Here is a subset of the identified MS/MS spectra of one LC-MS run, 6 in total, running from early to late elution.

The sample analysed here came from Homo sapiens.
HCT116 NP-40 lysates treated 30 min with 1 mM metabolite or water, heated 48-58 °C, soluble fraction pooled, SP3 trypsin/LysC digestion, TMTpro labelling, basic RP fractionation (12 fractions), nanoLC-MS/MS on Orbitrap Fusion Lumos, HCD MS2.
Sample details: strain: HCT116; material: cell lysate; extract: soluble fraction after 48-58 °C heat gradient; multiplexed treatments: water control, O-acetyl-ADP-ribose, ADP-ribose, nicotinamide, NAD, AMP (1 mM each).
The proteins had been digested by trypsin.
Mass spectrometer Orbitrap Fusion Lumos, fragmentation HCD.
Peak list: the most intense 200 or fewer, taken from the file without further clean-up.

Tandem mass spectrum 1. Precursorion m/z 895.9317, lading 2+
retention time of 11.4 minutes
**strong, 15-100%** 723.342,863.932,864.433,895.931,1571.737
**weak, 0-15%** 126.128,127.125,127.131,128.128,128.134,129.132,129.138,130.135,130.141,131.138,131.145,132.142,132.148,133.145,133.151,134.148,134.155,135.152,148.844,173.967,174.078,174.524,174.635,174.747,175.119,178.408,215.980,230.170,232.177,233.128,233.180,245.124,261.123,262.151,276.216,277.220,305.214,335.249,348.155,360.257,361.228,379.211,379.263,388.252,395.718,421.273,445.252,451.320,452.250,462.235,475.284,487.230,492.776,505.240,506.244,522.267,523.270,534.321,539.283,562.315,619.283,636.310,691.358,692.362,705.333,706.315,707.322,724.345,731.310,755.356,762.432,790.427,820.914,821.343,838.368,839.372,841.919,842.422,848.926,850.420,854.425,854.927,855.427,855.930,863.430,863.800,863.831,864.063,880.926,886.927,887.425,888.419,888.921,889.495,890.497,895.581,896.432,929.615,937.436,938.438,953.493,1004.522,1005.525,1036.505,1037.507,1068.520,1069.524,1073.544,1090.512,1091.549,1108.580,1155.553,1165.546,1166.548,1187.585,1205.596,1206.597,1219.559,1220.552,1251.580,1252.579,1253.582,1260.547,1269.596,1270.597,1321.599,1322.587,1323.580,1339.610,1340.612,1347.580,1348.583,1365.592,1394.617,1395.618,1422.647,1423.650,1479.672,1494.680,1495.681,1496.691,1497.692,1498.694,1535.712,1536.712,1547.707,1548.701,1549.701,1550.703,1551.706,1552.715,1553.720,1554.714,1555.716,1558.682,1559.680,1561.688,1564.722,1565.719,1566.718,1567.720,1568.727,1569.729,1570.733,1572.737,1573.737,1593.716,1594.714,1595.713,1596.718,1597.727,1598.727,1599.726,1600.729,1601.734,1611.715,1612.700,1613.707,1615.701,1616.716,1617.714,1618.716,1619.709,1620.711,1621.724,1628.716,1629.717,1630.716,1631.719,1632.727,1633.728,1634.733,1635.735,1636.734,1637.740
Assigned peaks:
| m/z | ion |
|---|---|
| 175.119 | y1 |
| 262.151 | y2 |
| 522.267 | y4 |
| 636.310 | y5 |
| 723.342 | y6 |
| 838.368 | y7 |
| 937.436 | y8 |
| 1036.505 | y9 |
| 1165.546 | y10 |
| 1252.579 | y11 |
| 1339.610 | y12 |
| 452.250 | b1 |
| 539.283 | b2 |
| 755.356 | b4 |
| 854.425 | b5 |
| 953.493 | b6 |
| 1068.520 | b7 |
| 1155.553 | b8 |
| 1269.596 | b9 |
| 245.124 | y2-NH3 |
| 505.240 | y4-NH3 |
| 619.283 | y5-NH3 |
| 705.333 | y6-H2O |
| 706.315 | y6-NH3 |
| 821.343 | y7-NH3 |
| 1321.599 | y12-H2O |
| 1322.587 | y12-NH3 |
| 475.284 | b2-CH4SO |
| 562.315 | b3-CH4SO |
| 691.358 | b4-CH4SO |
| 790.427 | b5-CH4SO |
| 889.495 | b6-CH4SO |
| 1004.522 | b7-CH4SO |
| 1091.549 | b8-CH4SO |
| 1205.596 | b9-CH4SO |
| 1251.580 | b9-H2O |
| 1598.727 | b12-H2O |
| 1599.726 | b12-NH3 |
| 863.932 | precursor-CH4SO++ |
| 886.927 | precursor-H2O++ |
| 895.931 | precursor++ |
| 348.155 | internal PYS |
| 305.214 | whole tag |
| 126.128 | reporter |
| 127.125 | reporter |
| 127.131 | reporter |
| 128.128 | reporter |
| 128.134 | reporter |
| 129.132 | reporter |
| 129.138 | reporter |
| 130.135 | reporter |
| 130.141 | reporter |
| 131.138 | reporter |
| 131.145 | reporter |
| 132.142 | reporter |
| 132.148 | reporter |
| 133.145 | reporter |
| 133.151 | reporter |
| 134.148 | reporter |
| 134.155 | reporter |
| 135.152 | reporter |
| 506.244 | y4-NH3 isotope |
| 523.270 | y4 isotope |
| 692.362 | b4-CH4SO isotope |
| 724.345 | y6 isotope |
| 839.372 | y7 isotope |
| 864.433 | precursor-CH4SO++ isotope |
| 887.425 | precursor-H2O++ isotope |
| 890.497 | b6-CH4SO isotope |
| 896.432 | precursor++ isotope |
| 938.438 | y8 isotope |
| 1005.525 | b7-CH4SO isotope |
| 1037.507 | y9 isotope |
| 1069.524 | b7 isotope |
| 1166.548 | y10 isotope |
| 1206.597 | b9-CH4SO isotope |
| 1253.582 | y11 isotope |
| 1270.597 | b9 isotope |
| 1323.580 | y12-NH3 isotope |
| 1340.612 | y12 isotope |
| 1600.729 | b12-NH3 isotope |
| 1601.734 | b12-NH3 2nd isotope |
Peptide: (tmtpro)-M(ox)SSEVVDSNPYSR, 99%
Precursor error: +0.6 ppm; Stretches of unproven order: P10-Y11

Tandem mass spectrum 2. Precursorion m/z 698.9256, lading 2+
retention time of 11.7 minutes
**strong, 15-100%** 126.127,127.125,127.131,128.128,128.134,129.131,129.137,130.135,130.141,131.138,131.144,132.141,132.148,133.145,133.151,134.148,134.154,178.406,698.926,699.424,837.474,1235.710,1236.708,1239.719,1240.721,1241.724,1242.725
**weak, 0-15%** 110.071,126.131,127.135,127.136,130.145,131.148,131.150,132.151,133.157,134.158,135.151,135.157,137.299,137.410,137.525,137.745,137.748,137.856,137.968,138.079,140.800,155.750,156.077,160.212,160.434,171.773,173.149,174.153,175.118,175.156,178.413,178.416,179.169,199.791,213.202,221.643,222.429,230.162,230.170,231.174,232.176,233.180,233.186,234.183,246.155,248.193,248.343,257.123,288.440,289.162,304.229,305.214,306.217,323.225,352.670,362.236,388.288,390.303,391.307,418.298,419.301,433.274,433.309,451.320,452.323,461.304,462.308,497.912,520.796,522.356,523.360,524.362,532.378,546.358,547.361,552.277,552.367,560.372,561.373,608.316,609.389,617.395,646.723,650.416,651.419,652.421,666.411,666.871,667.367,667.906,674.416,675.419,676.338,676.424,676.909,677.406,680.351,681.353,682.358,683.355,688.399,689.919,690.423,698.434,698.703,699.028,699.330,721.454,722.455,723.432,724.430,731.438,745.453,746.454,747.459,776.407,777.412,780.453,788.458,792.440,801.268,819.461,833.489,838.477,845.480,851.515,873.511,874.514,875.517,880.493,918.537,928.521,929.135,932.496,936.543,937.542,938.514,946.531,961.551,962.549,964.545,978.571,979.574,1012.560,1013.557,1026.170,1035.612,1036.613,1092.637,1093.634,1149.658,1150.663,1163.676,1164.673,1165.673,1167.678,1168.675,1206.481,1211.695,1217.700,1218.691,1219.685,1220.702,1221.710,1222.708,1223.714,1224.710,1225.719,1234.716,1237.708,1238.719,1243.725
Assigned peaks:
| m/z | ion |
|---|---|
| 451.320 | y1 |
| 552.367 | y2 |
| 609.389 | y3 |
| 666.411 | y4 |
| 723.432 | y5 |
| 780.453 | y6 |
| 837.474 | y7 |
| 936.543 | y8 |
| 1035.612 | y9 |
| 362.236 | b1 |
| 461.304 | b2 |
| 560.372 | b3 |
| 617.395 | b4 |
| 674.416 | b5 |
| 731.438 | b6 |
| 788.458 | b7 |
| 845.480 | b8 |
| 946.531 | b9 |
| 819.461 | y7-H2O |
| 918.537 | y8-H2O |
| 928.521 | b9-H2O |
| 433.309 | a2 |
| 532.378 | a3 |
| 689.919 | precursor-H2O++ |
| 698.926 | precursor++ |
| 305.214 | whole tag |
| 126.127 | reporter |
| 126.131 | reporter |
| 127.125 | reporter |
| 127.131 | reporter |
| 127.135 | reporter |
| 127.136 | reporter |
| 128.128 | reporter |
| 128.134 | reporter |
| 129.131 | reporter |
| 129.137 | reporter |
| 130.135 | reporter |
| 130.141 | reporter |
| 130.145 | reporter |
| 131.138 | reporter |
| 131.144 | reporter |
| 131.148 | reporter |
| 131.150 | reporter |
| 132.141 | reporter |
| 132.148 | reporter |
| 132.151 | reporter |
| 133.145 | reporter |
| 133.151 | reporter |
| 133.157 | reporter |
| 134.148 | reporter |
| 134.154 | reporter |
| 134.158 | reporter |
| 135.151 | reporter |
| 135.157 | reporter |
| 306.217 | whole tag isotope |
| 452.323 | y1 isotope |
| 462.308 | b2 isotope |
| 561.373 | b3 isotope |
| 675.419 | b5 isotope |
| 676.424 | b5 2nd isotope |
| 690.423 | precursor-H2O++ isotope |
| 699.424 | precursor++ isotope |
| 724.430 | y5 isotope |
| 838.477 | y7 isotope |
| 937.542 | y8 isotope |
| 1036.613 | y9 isotope |
Peptide: (tmtpro)-GVVGGGGGTK(tmtpro), 99%
Precursor error: +2.5 ppm; Stretches of unproven order: none

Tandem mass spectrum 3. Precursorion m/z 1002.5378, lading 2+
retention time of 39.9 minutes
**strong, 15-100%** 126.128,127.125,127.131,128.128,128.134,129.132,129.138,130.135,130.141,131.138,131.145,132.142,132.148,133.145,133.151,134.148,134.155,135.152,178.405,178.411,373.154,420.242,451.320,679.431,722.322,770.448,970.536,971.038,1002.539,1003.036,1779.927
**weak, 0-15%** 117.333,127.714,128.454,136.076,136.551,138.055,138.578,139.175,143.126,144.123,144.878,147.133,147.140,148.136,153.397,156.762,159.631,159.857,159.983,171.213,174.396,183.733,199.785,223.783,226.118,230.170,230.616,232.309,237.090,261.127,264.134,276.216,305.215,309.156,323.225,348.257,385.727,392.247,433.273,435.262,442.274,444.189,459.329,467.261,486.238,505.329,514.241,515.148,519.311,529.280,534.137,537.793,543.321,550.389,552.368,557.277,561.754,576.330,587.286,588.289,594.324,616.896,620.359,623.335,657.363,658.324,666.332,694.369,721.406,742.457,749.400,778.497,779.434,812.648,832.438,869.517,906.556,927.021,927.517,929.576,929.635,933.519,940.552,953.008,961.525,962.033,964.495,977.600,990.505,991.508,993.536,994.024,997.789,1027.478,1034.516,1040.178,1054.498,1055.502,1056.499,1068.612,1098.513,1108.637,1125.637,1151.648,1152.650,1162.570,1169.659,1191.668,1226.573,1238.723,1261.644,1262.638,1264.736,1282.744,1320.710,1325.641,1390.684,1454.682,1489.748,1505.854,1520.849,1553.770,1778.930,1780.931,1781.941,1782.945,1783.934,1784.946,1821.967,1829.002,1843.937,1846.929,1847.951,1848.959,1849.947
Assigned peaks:
| m/z | ion |
|---|---|
| 451.320 | y1 |
| 550.389 | y2 |
| 679.431 | y3 |
| 778.497 | y4 |
| 906.556 | y5 |
| 977.600 | y6 |
| 1108.637 | y7 |
| 420.242 | b1 |
| 519.311 | b2 |
| 620.359 | b3 |
| 749.400 | b4 |
| 1027.478 | b6 |
| 1098.513 | b7 |
| 1226.573 | b8 |
| 1325.641 | b9 |
| 1454.682 | b10 |
| 1191.668 | y8-CH4SO |
| 1320.710 | y9-CH4SO |
| 832.438 | b5-CH4SO |
| 1034.516 | b7-CH4SO |
| 1162.570 | b8-CH4SO |
| 1261.644 | b9-CH4SO |
| 1390.684 | b10-CH4SO |
| 1489.748 | b11-CH4SO |
| 392.247 | a1 |
| 721.406 | a4 |
| 970.536 | precursor-CH4SO++ |
| 993.536 | precursor-H2O++ |
| 994.024 | precursor-NH3++ |
| 1002.539 | precursor++ |
| 305.215 | whole tag |
| 126.128 | reporter |
| 127.125 | reporter |
| 127.131 | reporter |
| 128.128 | reporter |
| 128.134 | reporter |
| 129.132 | reporter |
| 129.138 | reporter |
| 130.135 | reporter |
| 130.141 | reporter |
| 131.138 | reporter |
| 131.145 | reporter |
| 132.142 | reporter |
| 132.148 | reporter |
| 133.145 | reporter |
| 133.151 | reporter |
| 134.148 | reporter |
| 134.155 | reporter |
| 135.152 | reporter |
| 971.038 | precursor-CH4SO++ isotope |
| 1003.036 | precursor++ isotope |
| 1262.638 | b9-CH4SO isotope |
Peptide: (tmtpro)-DVTEM(ox)MAQVEVK(tmtpro), 95%
Precursor error: +2.3 ppm; Stretches of unproven order: none

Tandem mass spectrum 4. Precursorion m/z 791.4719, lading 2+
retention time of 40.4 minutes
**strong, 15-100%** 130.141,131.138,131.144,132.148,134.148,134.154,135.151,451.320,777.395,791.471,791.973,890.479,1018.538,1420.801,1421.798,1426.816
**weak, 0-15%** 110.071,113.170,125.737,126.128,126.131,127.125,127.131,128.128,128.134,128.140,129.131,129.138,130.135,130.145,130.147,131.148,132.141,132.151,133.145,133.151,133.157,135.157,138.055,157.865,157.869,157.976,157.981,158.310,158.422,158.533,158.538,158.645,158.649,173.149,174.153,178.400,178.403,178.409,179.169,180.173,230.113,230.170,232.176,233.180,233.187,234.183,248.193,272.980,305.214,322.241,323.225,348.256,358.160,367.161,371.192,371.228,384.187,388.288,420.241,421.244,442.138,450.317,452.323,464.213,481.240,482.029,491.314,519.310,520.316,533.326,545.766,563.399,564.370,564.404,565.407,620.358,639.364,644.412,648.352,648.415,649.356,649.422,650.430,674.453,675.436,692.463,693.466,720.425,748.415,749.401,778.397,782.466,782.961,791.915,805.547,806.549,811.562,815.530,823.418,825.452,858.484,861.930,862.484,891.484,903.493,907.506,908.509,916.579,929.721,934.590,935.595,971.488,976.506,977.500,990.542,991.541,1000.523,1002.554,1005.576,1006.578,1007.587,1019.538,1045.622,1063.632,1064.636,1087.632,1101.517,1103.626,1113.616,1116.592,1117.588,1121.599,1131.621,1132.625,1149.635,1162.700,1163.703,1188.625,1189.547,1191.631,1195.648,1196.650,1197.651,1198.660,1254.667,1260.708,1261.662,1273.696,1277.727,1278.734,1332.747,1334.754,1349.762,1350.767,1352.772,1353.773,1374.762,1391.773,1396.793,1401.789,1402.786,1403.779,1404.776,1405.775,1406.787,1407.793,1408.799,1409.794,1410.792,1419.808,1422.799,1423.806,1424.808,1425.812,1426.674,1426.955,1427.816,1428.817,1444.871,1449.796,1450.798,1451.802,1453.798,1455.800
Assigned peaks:
| m/z | ion |
|---|---|
| 451.320 | y1 |
| 564.404 | y2 |
| 692.463 | y3 |
| 805.547 | y4 |
| 934.590 | y5 |
| 1063.632 | y6 |
| 1162.700 | y7 |
| 420.241 | b1 |
| 519.310 | b2 |
| 648.352 | b3 |
| 777.395 | b4 |
| 890.479 | b5 |
| 1018.538 | b6 |
| 1131.621 | b7 |
| 674.453 | y3-H2O |
| 675.436 | y3-NH3 |
| 916.579 | y5-H2O |
| 1045.622 | y6-H2O |
| 1000.523 | b6-H2O |
| 1113.616 | b7-H2O |
| 491.314 | a2 |
| 620.358 | a3 |
| 749.401 | a4 |
| 862.484 | a5 |
| 990.542 | a6 |
| 1103.626 | a7 |
| 782.466 | precursor-H2O++ |
| 791.471 | precursor++ |
| 358.160 | internal VEE |
| 371.192 | internal ELQ |
| 305.214 | whole tag |
| 126.128 | reporter |
| 126.131 | reporter |
| 127.125 | reporter |
| 127.131 | reporter |
| 128.128 | reporter |
| 128.134 | reporter |
| 128.140 | reporter |
| 129.131 | reporter |
| 129.138 | reporter |
| 130.135 | reporter |
| 130.141 | reporter |
| 130.145 | reporter |
| 130.147 | reporter |
| 131.138 | reporter |
| 131.144 | reporter |
| 131.148 | reporter |
| 132.141 | reporter |
| 132.148 | reporter |
| 132.151 | reporter |
| 133.145 | reporter |
| 133.151 | reporter |
| 133.157 | reporter |
| 134.148 | reporter |
| 134.154 | reporter |
| 135.151 | reporter |
| 135.157 | reporter |
| 421.244 | b1 isotope |
| 452.323 | y1 isotope |
| 520.316 | b2 isotope |
| 565.407 | y2 isotope |
| 649.356 | b3 isotope |
| 693.466 | y3 isotope |
| 778.397 | b4 isotope |
| 782.961 | precursor-H2O++ isotope |
| 791.973 | precursor++ isotope |
| 806.549 | y4 isotope |
| 891.484 | b5 isotope |
| 935.595 | y5 isotope |
| 991.541 | a6 isotope |
| 1019.538 | b6 isotope |
| 1064.636 | y6 isotope |
| 1132.625 | b7 isotope |
| 1163.703 | y7 isotope |
Peptide: (tmtpro)-DVEELQLK(tmtpro), 99%
Precursor error: +1.4 ppm; Stretches of unproven order: none

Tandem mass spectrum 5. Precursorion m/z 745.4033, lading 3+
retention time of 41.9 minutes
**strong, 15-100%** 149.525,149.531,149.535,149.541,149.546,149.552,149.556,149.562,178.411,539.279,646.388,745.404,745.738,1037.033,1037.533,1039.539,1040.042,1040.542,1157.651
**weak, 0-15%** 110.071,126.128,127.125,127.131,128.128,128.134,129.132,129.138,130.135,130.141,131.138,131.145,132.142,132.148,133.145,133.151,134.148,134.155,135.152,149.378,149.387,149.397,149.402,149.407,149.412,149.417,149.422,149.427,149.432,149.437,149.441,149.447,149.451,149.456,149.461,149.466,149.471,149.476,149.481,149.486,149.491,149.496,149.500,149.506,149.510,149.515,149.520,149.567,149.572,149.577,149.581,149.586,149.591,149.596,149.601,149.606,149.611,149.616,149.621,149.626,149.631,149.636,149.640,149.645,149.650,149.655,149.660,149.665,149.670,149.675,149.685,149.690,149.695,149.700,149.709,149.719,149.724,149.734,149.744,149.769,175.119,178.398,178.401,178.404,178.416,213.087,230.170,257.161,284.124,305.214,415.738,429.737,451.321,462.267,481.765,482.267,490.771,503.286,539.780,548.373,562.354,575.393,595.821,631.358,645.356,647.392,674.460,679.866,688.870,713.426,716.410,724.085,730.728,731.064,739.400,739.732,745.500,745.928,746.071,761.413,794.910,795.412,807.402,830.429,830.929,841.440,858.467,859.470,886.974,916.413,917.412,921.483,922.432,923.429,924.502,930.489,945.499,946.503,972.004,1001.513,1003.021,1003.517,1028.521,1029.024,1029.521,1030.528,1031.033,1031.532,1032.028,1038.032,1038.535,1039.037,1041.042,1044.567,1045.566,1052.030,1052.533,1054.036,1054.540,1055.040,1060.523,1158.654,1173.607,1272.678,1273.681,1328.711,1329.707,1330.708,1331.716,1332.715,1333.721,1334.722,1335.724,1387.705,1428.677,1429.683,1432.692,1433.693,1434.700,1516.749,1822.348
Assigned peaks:
| m/z | ion |
|---|---|
| 175.119 | y1 |
| 462.267 | y4 |
| 646.388 | y6 |
| 761.413 | y7 |
| 858.467 | y8 |
| 429.737 | y8++ |
| 945.499 | y9 |
| 1044.567 | y10 |
| 1157.651 | y11 |
| 1272.678 | y12 |
| 1387.705 | y13 |
| 1516.749 | y14 |
| 562.354 | b3 |
| 481.765 | b6++ |
| 539.279 | b7++ |
| 595.821 | b8++ |
| 645.356 | b9++ |
| 688.870 | b10++ |
| 794.910 | b12++ |
| 830.429 | b13++ |
| 886.974 | b14++ |
| 930.489 | b15++ |
| 257.161 | y2-NH3 |
| 841.440 | y8-NH3 |
| 415.738 | b5-NH3++ |
| 1060.523 | b7-NH3 |
| 1173.607 | b8-NH3 |
| 679.866 | b10-H2O++ |
| 921.483 | b15-H2O++ |
| 972.004 | b16-H2O++ |
| 739.400 | precursor-H2O+++ |
| 745.404 | precursor+++ |
| 284.124 | internal PDA |
| 305.214 | whole tag |
| 126.128 | reporter |
| 127.125 | reporter |
| 127.131 | reporter |
| 128.128 | reporter |
| 128.134 | reporter |
| 129.132 | reporter |
| 129.138 | reporter |
| 130.135 | reporter |
| 130.141 | reporter |
| 131.138 | reporter |
| 131.145 | reporter |
| 132.142 | reporter |
| 132.148 | reporter |
| 133.145 | reporter |
| 133.151 | reporter |
| 134.148 | reporter |
| 134.155 | reporter |
| 135.152 | reporter |
| 482.267 | b6++ isotope |
| 539.780 | b7++ isotope |
| 647.392 | y6 isotope |
| 739.732 | precursor-H2O+++ isotope |
| 745.738 | precursor+++ isotope |
| 746.071 | precursor+++ 2nd isotope |
| 795.412 | b12++ isotope |
| 830.929 | b13++ isotope |
| 859.470 | y8 isotope |
| 946.503 | y9 isotope |
| 1045.566 | y10 isotope |
| 1158.654 | y11 isotope |
| 1273.681 | y12 isotope |
Peptide: (tmtpro)-GSLREDDLVSPDALSTVR, 99%
Precursor error: +0.3 ppm; Stretches of unproven order: G1-L3, T16-V17

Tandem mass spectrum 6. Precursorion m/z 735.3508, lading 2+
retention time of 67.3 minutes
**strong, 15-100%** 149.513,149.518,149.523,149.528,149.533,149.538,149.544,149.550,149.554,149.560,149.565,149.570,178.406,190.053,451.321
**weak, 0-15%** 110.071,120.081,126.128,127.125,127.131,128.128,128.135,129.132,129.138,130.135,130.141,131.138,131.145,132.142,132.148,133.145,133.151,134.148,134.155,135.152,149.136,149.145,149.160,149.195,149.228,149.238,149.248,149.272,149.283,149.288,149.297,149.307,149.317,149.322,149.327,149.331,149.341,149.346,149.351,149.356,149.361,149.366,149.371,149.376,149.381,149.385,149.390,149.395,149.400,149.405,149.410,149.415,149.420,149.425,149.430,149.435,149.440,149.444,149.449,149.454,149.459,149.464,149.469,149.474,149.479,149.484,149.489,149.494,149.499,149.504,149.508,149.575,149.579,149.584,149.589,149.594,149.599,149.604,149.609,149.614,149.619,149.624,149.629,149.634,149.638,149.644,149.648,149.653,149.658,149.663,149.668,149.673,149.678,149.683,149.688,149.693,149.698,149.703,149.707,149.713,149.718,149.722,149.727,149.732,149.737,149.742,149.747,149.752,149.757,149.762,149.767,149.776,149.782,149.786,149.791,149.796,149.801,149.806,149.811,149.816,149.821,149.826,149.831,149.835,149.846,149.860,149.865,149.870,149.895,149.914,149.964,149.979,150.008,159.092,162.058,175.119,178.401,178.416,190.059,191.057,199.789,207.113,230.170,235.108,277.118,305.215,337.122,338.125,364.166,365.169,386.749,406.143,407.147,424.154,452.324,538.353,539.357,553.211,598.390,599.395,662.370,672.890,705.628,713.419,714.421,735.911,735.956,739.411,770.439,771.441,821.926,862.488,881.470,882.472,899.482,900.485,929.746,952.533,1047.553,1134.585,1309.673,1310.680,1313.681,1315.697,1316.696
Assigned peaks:
| m/z | ion |
|---|---|
| 451.321 | y1 |
| 598.390 | y2 |
| 713.419 | y3 |
| 770.439 | y4 |
| 899.482 | y5 |
| 190.053 | b1 |
| 337.122 | b2 |
| 424.154 | b3 |
| 881.470 | y5-H2O |
| 406.143 | b3-H2O |
| 553.211 | b4-H2O |
| 162.058 | a1 |
| 120.081 | immonium F |
| 305.215 | whole tag |
| 126.128 | reporter |
| 127.125 | reporter |
| 127.131 | reporter |
| 128.128 | reporter |
| 128.135 | reporter |
| 129.132 | reporter |
| 129.138 | reporter |
| 130.135 | reporter |
| 130.141 | reporter |
| 131.138 | reporter |
| 131.145 | reporter |
| 132.142 | reporter |
| 132.148 | reporter |
| 133.145 | reporter |
| 133.151 | reporter |
| 134.148 | reporter |
| 134.155 | reporter |
| 135.152 | reporter |
| 191.057 | b1 isotope |
| 338.125 | b2 isotope |
| 407.147 | b3-H2O isotope |
| 452.324 | y1 isotope |
| 599.395 | y2 isotope |
| 714.421 | y3 isotope |
| 771.441 | y4 isotope |
| 882.472 | y5-H2O isotope |
Peptide: (ac)-M(ox)FSFEGDFK(tmtpro), 90%
Precursor error: +0.1 ppm; Stretches of unproven order: none